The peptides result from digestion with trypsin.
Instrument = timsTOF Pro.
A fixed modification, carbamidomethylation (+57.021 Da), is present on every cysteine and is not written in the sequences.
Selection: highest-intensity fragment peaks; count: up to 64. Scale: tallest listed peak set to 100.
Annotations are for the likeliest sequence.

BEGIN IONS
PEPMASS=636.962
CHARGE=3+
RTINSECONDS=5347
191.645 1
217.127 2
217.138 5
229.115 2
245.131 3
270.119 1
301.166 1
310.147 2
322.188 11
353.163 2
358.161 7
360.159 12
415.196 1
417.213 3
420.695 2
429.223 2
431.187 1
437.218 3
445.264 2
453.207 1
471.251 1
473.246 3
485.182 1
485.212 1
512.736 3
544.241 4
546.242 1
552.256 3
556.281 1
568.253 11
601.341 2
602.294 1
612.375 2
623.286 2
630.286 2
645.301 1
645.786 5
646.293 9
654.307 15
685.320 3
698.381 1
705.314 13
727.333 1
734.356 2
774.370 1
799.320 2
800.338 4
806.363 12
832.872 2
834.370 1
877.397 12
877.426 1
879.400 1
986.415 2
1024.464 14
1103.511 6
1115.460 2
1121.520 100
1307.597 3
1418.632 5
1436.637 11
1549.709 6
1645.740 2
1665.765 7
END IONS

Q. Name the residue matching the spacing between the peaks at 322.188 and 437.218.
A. For a gap of 115.030, the match is aspartate (D), with residue mass 115.027.

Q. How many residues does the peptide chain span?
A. 15 residues long.

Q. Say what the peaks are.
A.
322.188: y2
437.218: y3
568.253: y4
705.314: y5
353.163: y5++
806.363: y6
877.397: y7
1024.464: y8
512.736: y8++
1121.520: y9
1307.597: y10
654.307: y10++
1436.637: y11
1549.709: y12
832.872: y13++
245.131: b2
360.159: b3
473.246: b4
602.294: b5
1103.511: b9
552.256: y9-H2O++
645.301: y10-H2O++
645.786: y10-NH3++
1418.632: y11-H2O
217.138: a2
358.161: int DIE
417.213: int PFAT
485.182: int THMD
544.241: int DIEW

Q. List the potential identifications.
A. MIDIEWPFATHMDFR
Confidence in the match: very strong, 99%

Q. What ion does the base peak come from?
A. Identity of m/z 1121.520: y9 - the last 9 residues (PFATHMDFR), charge 1+.

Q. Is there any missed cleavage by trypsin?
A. None present.

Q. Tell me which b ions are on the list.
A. b2, b3, b4, b5 and b9.

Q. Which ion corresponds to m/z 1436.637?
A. Identity of m/z 1436.637: y11 - the last 11 residues (EWPFATHMDFR), charge 1+.